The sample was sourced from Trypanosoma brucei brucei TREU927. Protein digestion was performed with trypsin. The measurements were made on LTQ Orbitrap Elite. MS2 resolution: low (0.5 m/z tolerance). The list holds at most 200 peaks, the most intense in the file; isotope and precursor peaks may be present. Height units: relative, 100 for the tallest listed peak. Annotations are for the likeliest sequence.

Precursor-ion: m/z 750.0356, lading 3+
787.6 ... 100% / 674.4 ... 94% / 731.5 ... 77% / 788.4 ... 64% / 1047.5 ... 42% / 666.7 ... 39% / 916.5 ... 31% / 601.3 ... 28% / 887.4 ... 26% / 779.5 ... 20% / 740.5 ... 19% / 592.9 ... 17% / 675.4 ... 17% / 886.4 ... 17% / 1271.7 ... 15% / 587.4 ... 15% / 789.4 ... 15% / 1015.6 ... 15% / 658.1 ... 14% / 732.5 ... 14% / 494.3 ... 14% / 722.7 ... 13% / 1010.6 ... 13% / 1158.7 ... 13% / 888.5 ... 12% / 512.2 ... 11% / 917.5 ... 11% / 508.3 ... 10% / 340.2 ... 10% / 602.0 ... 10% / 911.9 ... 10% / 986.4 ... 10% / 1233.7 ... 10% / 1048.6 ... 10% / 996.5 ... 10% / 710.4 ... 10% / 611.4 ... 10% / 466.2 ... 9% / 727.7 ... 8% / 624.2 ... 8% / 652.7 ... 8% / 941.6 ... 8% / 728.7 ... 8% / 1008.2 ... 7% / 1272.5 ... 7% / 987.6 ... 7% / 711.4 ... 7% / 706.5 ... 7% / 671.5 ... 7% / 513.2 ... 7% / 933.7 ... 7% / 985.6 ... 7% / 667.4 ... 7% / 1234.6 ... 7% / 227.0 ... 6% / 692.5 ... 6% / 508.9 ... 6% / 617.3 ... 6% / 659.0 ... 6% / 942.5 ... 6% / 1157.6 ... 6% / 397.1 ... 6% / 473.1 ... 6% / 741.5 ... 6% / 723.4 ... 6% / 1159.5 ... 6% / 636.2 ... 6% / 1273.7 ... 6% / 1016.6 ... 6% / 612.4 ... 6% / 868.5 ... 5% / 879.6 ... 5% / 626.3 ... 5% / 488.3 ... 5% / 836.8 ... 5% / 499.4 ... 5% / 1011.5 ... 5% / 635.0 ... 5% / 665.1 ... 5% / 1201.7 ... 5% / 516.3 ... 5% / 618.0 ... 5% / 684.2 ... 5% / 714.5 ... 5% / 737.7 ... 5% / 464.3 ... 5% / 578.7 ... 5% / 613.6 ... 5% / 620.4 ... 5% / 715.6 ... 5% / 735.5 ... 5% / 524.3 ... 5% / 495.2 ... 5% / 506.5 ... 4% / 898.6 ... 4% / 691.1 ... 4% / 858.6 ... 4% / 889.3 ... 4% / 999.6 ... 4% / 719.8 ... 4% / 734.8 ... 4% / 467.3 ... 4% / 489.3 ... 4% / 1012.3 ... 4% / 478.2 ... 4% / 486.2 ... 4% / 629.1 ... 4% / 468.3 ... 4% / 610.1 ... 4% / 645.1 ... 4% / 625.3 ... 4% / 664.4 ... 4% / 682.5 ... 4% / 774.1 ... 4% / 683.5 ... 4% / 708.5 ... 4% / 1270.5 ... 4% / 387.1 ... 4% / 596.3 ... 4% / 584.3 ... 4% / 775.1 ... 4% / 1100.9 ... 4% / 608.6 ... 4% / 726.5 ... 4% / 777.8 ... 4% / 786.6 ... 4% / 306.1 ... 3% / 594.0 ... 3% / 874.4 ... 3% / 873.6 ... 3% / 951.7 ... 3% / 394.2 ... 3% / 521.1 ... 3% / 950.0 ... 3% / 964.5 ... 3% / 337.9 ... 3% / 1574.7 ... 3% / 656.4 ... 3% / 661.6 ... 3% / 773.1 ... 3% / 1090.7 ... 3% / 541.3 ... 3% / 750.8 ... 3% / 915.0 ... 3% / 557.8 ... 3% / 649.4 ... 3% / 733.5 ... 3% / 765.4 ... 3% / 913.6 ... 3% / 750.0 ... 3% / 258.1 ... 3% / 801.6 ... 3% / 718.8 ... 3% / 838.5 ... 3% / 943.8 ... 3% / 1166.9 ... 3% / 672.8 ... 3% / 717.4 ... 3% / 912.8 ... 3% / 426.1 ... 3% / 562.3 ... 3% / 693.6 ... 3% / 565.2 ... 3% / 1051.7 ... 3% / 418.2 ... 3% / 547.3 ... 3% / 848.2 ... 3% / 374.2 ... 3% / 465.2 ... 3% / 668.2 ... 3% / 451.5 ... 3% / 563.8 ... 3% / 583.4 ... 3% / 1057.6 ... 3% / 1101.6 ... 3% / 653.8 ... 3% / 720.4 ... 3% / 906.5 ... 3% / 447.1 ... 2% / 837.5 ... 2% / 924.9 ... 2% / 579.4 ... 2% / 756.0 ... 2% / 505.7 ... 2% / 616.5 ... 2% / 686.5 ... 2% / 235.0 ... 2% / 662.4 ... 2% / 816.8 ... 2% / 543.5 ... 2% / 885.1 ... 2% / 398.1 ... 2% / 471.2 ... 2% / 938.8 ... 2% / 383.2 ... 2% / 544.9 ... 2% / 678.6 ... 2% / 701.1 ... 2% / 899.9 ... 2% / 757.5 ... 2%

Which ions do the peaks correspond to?
- 787.6: y7 or b12++
- 674.4: y6
- 731.5: b11++
- 1047.5: y9
- 666.7: b10++
- 916.5: y8
- 601.3: b9++
- 675.4: y6 isotope
- 886.4: b14++
- 1015.6: b8
- 917.5: y8 isotope
- 508.3: b8++
- 1233.7: y10
- 1048.6: y9 isotope
- 1234.6: y10 isotope
- 1016.6: b8 isotope
- 868.5: b7
- 1201.7: b9
- 478.2: y4
- 1574.7: b12
- 383.2: b3

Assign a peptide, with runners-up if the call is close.
LRLPC[Carbamidomethyl]NNFWMELPVDESK
Posterior probability: 0.99

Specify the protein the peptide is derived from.
REH2 DRSM domain-containing protein (Tb11.0320, Q4FKH6), residues 793 to 810.

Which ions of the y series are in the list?
y4, y6, y8, y9 and y10.